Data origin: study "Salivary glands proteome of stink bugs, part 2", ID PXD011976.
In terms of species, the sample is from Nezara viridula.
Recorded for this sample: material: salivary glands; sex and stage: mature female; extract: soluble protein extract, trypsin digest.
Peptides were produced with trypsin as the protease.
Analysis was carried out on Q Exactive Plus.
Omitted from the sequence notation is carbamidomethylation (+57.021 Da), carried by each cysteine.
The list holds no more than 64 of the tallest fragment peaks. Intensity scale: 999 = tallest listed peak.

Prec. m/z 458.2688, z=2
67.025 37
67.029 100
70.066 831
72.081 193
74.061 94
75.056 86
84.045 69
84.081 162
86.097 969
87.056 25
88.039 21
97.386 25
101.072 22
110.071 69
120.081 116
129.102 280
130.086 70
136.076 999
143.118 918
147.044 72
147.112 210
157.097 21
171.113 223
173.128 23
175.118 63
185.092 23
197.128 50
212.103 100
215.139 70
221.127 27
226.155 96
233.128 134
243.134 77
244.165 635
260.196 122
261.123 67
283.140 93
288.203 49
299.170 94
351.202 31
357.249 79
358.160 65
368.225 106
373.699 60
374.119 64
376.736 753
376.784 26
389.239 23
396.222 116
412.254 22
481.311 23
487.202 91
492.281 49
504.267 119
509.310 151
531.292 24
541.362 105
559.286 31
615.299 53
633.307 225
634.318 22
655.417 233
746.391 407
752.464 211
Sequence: YPNALLPK
Certainty: 0.99
Next best: nothing close
PTMs: none | Elemental formula: C44H70N10O11 | Bond coverage: 5 of 7 | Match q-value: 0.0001 | Taxon: Nezara viridula | Precursor neutral mass: 914.523 Da | Residues whose order the peaks leave open: N3-L5
Annotation:
  70.07 immonium P
  84.08 immonium K-17
  86.10 immonium L/I
  87.06 immonium N
  129.10 y1-18
  130.09 y1-17
  136.08 immonium Y
  147.11 y1
  212.10 int. PN
  226.16 y2-18
  233.13 a2
  244.17 y2
  261.12 b2
  283.14 int. PNA
  299.17 int. NAL
  357.25 y3
  368.23 y7-17(2+)
  376.74 y7(2+)
  396.22 int. PNAL
  412.25 int. NALL
  509.31 int. PNALL
  531.29 a5
  559.29 b5
  655.42 y6
  752.46 y7